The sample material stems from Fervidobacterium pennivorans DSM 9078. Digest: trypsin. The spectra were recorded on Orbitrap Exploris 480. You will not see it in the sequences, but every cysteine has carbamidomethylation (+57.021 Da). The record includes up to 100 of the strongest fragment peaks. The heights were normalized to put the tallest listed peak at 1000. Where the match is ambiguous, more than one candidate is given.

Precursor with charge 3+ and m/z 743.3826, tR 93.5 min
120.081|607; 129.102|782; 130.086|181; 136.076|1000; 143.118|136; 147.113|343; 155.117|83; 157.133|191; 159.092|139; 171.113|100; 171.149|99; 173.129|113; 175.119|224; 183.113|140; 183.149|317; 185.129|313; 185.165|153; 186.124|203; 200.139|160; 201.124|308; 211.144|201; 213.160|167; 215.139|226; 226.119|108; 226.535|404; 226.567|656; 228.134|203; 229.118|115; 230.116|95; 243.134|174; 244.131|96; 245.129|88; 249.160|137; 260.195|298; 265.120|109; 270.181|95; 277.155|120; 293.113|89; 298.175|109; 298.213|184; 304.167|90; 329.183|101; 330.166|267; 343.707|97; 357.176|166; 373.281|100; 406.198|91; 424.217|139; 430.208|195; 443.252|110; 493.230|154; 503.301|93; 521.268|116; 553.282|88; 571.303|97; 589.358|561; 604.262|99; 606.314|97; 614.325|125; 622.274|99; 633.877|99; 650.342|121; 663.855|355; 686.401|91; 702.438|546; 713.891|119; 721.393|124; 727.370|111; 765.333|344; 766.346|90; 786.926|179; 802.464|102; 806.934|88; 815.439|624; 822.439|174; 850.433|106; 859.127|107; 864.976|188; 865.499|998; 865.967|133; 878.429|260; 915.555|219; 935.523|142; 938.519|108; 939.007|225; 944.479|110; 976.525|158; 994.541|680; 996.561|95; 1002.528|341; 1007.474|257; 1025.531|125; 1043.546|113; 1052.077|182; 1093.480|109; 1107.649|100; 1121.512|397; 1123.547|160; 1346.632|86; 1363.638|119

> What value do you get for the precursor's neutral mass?
In daltons, 2227.126, from (m/z − 1.00728) × 3.

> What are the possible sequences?
GKATYEDLENLEYLSEIIK (high, 99%)

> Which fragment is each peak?
120.08 [b_3-H2O²⁺], 129.10 [y_1-H2O], 130.09 [y_1-NH3], 136.08 [imm(Y)], 147.11 [y_1], 186.12 [b_2], 260.20 [y_2], 330.17 [internal-LSE], 357.18 [internal-LEN], 373.28 [y_3], 406.20 [internal-LEY], 443.25 [internal-LSEI], 493.23 [internal-EYLS], 521.27 [b_5], 589.36 [y_5], 702.44 [y_6], 765.33 [b_7], 850.43 [a_8], 865.50 [y_7], 878.43 [b_8], 976.53 [y_8-H2O], 994.54 [y_8], 1007.47 [b_9], 1107.65 [y_9], 1121.51 [b_10], 1346.63 [b_12-NH3], 1363.64 [b_12]

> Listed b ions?
b2, b5, b7, b8, b9, b10 and b12.

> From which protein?
NADH:ubiquinone oxidoreductase, NADH-binding (51 kD) subunit (Ferpe_0861, H9UBT2), residues 515 to 533.

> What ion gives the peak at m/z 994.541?
The identity of the m/z 994.541 peak is y_8: the last 8 residues (EYLSEIIK), charge 1+.

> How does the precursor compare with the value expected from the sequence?
theoretical_mz=743.3826; error=0.0 ppm.